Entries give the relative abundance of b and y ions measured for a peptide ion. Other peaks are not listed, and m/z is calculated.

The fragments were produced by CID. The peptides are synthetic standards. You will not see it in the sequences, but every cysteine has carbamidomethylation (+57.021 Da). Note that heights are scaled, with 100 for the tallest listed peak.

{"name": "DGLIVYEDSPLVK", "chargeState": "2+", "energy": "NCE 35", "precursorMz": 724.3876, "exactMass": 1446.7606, "mz": [246.18, 286.14, 359.27, 394.21, 399.22, 456.32, 475.75, 498.29, 525.28, 543.35, 581.82, 638.36, 658.38, 661.36, 666.87, 787.42, 790.40, 905.43, 950.48, 992.46, 1049.55, 1089.51, 1162.64, 1202.59, 1275.72, 1301.66], "height": [2, 30, 1, 1, 34, 31, 1, 30, 1, 14, 6, 2, 18, 15, 1, 29, 10, 8, 100, 22, 80, 1, 16, 3, 1, 21], "ion": ["y2", "b3", "y3", "y7(2+)", "b4", "y4", "y8(2+)", "b5", "y9(2+)", "y5", "y10(2+)", "y11(2+)", "y6", "b6", "y12(2+)", "y7", "b7", "b8", "y8", "b9", "y9", "b10", "y10", "b11", "y11", "b12"]}

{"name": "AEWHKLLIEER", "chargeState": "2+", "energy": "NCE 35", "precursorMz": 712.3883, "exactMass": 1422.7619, "mz": [201.09, 304.16, 330.19, 383.21, 387.17, 433.20, 450.78, 496.29, 519.31, 524.23, 546.29, 560.81, 612.35, 625.33, 652.32, 659.37, 676.87, 765.40, 772.46, 878.49, 900.55, 991.57, 1037.61, 1120.61, 1223.69, 1249.66], "height": [1, 29, 2, 1, 2, 12, 6, 19, 38, 38, 23, 1, 80, 2, 28, 50, 16, 19, 100, 19, 72, 11, 25, 27, 2, 13], "ion": ["b2", "y2", "y5(2+)", "b6(2+)", "b3", "y3", "y7(2+)", "b8(2+)", "y8(2+)", "b4", "y4", "b9(2+)", "y9(2+)", "b10(2+)", "b5", "y5", "y10(2+)", "b6", "y6", "b7", "y7", "b8", "y8", "b9", "y9", "b10"]}

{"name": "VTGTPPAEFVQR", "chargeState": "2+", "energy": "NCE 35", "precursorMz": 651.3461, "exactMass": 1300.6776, "mz": [201.12, 258.14, 303.18, 359.19, 375.20, 402.25, 423.73, 456.25, 472.25, 522.78, 549.31, 551.29, 553.30, 601.81, 624.34, 678.36, 749.39, 753.38, 846.45, 900.45, 943.50, 999.51, 1044.55, 1101.57, 1127.57, 1202.62], "height": [2, 1, 1, 17, 1, 2, 1, 1, 100, 2, 3, 8, 1, 4, 2, 2, 1, 2, 5, 1, 73, 1, 1, 6, 1, 1], "ion": ["b2", "b3", "y2", "b4", "y6(2+)", "y3", "y7(2+)", "b5", "y8(2+)", "y9(2+)", "y4", "y10(2+)", "b6", "y11(2+)", "b7", "y5", "y6", "b8", "y7", "b9", "y8", "b10", "y9", "y10", "b11", "y11"]}

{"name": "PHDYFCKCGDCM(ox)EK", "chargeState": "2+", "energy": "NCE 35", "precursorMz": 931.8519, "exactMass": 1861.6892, "mz": [350.15, 423.19, 513.21, 522.20, 583.22, 583.23, 602.22, 640.74, 660.28, 675.75, 698.25, 720.76, 755.27, 757.28, 794.28, 814.80, 820.31, 858.80, 883.33, 915.30, 948.40, 1043.40, 1108.43, 1165.46, 1203.43, 1280.48, 1350.49, 1440.51, 1513.56, 1628.58, 1765.64], "height": [26, 6, 13, 1, 65, 65, 4, 3, 26, 3, 6, 1, 18, 12, 10, 44, 23, 46, 45, 49, 21, 15, 5, 5, 32, 100, 25, 5, 46, 37, 1], "ion": ["b3", "y3", "b4", "y8(2+)", "y4", "b9(2+)", "y9(2+)", "b10(2+)", "b5", "y10(2+)", "y5", "b11(2+)", "y6", "y11(2+)", "b12(2+)", "y12(2+)", "b6", "b13(2+)", "y13(2+)", "y7", "b7", "y8", "b8", "b9", "y9", "b10", "y10", "b11", "y11", "y12", "y13"]}

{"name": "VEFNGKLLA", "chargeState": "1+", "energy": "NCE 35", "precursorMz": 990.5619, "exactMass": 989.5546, "mz": [316.22, 376.19, 444.32, 490.23, 501.34, 547.25, 615.38, 675.35, 762.45, 788.43, 891.49, 901.51], "height": [1, 1, 3, 3, 2, 4, 2, 19, 12, 68, 1, 100], "ion": ["y3", "b3", "y4", "b4", "y5", "b5", "y6", "b6", "y7", "b7", "y8", "b8"]}